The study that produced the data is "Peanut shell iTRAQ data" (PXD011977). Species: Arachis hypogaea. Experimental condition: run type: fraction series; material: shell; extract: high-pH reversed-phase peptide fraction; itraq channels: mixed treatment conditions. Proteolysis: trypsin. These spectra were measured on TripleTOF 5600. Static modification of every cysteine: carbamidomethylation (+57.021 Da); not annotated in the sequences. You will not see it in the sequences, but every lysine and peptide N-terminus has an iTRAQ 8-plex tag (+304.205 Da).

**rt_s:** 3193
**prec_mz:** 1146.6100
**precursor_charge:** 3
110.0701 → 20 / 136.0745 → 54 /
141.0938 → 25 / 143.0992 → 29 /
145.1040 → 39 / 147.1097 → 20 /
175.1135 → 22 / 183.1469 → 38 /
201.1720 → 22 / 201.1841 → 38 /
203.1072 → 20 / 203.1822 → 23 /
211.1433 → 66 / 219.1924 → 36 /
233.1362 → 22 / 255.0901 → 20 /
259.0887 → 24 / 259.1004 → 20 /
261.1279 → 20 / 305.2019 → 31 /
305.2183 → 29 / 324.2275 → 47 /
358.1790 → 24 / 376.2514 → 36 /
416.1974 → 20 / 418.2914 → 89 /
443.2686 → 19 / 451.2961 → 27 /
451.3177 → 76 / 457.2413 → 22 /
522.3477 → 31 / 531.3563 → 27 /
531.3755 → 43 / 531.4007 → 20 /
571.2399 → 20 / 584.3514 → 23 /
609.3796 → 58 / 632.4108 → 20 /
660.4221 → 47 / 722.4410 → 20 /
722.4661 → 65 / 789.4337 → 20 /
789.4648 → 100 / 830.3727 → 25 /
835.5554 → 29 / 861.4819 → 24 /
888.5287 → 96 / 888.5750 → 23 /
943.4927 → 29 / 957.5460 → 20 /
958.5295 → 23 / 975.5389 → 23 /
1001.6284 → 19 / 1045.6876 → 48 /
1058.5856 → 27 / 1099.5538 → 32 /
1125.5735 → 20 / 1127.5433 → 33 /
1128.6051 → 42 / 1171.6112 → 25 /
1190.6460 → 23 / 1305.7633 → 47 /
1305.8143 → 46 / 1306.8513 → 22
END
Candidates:
1) LLEEVSTNDSTEDYTMPYPLIISAK, 99%
Explained intensity: 49% | Bond coverage: 13 of 24 | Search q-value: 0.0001 | Order not shown by the fragments: S6-N8, D9-M16, P17-Y18, P19-L20
Interpreted peaks: [(136.07, "imm Y"), (183.15, "int PL-28"), (211.14, "int PL"), (259.09, "int EE"), (305.20, "y3(2+)"), (324.23, "int PLI"), (418.29, "b1"), (451.32, "y1"), (522.35, "y2"), (531.38, "b2"), (609.38, "y3"), (660.42, "b3"), (722.47, "y4"), (789.46, "b4"), (835.56, "y5"), (888.53, "b5"), (957.55, "b6-18"), (1045.69, "y7"), (1058.59, "b7-18"), (1190.65, "b8"), (1305.81, "y9")]